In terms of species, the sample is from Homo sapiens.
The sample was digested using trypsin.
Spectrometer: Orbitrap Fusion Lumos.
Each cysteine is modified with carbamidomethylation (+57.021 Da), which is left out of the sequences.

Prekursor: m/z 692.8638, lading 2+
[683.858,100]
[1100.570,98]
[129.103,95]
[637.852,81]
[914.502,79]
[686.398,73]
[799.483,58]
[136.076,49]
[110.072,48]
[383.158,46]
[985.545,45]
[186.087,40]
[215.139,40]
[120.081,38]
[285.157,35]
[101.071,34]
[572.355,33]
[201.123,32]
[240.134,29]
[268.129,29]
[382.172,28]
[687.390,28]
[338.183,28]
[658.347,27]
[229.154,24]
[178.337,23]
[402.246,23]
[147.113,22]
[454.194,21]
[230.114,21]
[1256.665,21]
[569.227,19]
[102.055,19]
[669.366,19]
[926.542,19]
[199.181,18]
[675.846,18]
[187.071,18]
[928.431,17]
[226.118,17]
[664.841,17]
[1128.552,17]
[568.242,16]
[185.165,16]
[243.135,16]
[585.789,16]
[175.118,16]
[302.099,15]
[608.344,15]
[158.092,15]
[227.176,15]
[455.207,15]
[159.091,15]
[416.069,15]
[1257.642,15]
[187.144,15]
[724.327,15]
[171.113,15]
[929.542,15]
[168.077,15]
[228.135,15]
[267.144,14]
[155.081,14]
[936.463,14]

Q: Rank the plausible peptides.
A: QGVDADINGLRQV
Confidence in the match: secure, 99%

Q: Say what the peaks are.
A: 101.071: a1, 158.092: a2, 168.077: b2-H2O, 171.113: int(GL), 186.087: b2, 187.071: int(DA), 228.135: y2-H2O, 267.144: b3-H2O, 268.129: b3-NH3, 285.157: b3, 302.099: int(DAD), 382.172: b4-H2O, 383.158: b4-NH3, 402.246: y3, 454.194: b5-NH3, 568.242: b6-H2O, 569.227: b6-NH3, 572.355: y5, 669.366: y6-NH3, 683.858: precursor-H2O²⁺, 686.398: y6, 799.483: y7, 914.502: y8, 985.545: y9, 1100.570: y10, 1256.665: y12

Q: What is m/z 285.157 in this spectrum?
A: What appears at m/z 285.157 is b3, namely the first 3 residues (QGV), charge 1+.

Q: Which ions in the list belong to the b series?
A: b2 and b3.

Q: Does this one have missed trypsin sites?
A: The number of missed sites is 1: after R11.